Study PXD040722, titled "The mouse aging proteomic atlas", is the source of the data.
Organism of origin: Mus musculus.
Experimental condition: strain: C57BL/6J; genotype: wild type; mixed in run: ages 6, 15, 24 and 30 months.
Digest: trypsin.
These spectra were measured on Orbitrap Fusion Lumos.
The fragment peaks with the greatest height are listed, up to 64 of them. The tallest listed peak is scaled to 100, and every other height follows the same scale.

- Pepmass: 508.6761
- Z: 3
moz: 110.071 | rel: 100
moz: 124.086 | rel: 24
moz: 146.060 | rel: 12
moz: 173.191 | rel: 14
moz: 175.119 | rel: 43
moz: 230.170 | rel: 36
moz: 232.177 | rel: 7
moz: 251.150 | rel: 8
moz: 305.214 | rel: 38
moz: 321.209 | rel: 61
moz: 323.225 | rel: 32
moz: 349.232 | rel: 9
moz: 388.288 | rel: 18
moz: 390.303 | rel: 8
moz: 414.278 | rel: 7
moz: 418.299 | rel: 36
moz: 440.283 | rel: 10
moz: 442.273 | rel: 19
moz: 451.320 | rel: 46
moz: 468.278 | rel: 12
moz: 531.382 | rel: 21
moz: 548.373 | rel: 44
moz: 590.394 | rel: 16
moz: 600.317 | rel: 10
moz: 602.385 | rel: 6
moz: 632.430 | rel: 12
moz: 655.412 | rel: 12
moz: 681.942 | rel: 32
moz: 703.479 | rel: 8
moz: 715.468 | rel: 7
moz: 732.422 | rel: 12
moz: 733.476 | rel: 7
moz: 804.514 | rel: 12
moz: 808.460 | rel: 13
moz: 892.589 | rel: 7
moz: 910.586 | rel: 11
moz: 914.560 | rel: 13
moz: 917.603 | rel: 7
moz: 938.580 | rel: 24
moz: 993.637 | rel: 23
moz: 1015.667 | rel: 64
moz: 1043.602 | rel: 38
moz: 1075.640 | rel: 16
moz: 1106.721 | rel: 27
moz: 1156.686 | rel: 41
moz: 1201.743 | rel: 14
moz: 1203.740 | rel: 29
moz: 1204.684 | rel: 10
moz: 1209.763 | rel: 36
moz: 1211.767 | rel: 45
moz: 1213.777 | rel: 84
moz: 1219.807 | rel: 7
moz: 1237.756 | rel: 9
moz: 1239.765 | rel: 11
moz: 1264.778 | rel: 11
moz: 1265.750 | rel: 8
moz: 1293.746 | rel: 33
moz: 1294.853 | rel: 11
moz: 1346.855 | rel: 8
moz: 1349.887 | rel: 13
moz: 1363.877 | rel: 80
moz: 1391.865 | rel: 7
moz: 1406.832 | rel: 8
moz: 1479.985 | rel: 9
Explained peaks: y1 (175.119), intact tag (305.214), a1 (390.303), b1 (418.299), b2 (531.382), y2-NH3 (590.394), b3 (632.430), y3-NH3 (703.479), b4-H2O (715.468), b4 (733.476), b5 (804.514), y5 (892.589), b6 (917.603), y6 (993.637), y7 (1106.721)
Rank 1: [+304.2071]-LITTALK[+304.2071]R 99%
Modifications: a TMTpro tag on the N-terminus and a TMTpro tag on K7; Chemical formula: C57[13C]14H128N14[15N]4O17; Calculated monoisotopic mass: 1523.0056 Da; Mass error: +0.6 ppm; Explained intensity: 19%; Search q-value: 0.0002; Protein: Dehydrogenase/reductase SDR family member 4 (Dhrs4, Q99LB2); Precursor neutral mass: 1523.006 Da